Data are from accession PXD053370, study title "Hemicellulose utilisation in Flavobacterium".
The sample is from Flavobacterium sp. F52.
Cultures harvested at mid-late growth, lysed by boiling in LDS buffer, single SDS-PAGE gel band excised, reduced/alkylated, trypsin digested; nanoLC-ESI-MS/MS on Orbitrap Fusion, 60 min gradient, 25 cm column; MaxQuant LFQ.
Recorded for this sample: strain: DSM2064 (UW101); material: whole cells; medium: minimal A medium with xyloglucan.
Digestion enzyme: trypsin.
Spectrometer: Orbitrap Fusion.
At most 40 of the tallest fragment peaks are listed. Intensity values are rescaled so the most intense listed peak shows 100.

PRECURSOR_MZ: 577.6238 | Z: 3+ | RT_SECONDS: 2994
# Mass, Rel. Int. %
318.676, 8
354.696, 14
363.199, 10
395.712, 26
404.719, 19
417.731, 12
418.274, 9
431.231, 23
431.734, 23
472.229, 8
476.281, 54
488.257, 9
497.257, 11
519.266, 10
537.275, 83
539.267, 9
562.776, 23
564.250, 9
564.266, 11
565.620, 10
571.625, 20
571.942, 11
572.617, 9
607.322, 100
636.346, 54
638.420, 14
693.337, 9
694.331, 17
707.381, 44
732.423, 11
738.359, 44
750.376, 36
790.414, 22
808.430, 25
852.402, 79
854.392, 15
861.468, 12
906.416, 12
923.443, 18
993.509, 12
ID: AHGASLVATANMMLTSR [confident, 99%]
Modifications: none
Mass error: -6.2 ppm
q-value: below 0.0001
Order taken from the database: A1-L6, T15-R17
Matched peaks: b7++ at 318.676 | y3 at 363.199 | b9-H2O++ at 395.712 | b9++ at 404.719 | b10-H2O++ at 431.231 | b10-H2O++ 13C at 431.734 | y4 at 476.281 | b11-H2O++ at 488.257 | b11++ at 497.257 | b6-H2O at 519.266 | b6 at 537.275 | y10-H2O++ at 539.267 | b12++ at 562.776 | p-H2O+++ at 571.625 | y5 at 607.322 | b7 at 636.346 | b8 at 707.381 | y6 at 738.359 | b9-H2O at 790.414 | b9 at 808.430 | y7 at 852.402 | y8-NH3 at 906.416 | y8 at 923.443 | b11 at 993.509